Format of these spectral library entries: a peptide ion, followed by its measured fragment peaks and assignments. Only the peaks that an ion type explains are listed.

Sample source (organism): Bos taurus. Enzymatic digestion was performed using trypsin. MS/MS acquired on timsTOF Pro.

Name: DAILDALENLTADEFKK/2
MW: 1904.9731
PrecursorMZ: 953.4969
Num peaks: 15
300.157 341 b3
524.273 233 y9-H2O^2
551.324 503 y4
599.305 775 b6
666.346 622 y5
712.384 362 b7
803.922 999 y14^2
838.430 577 y7
841.434 272 b8
860.460 218 y15^2
944.488 230 prec-H2O^2
944.986 724 prec-NH3^2
951.526 254 y8
1194.613 347 y10
1307.675 212 y11
Estimated probability: 0.99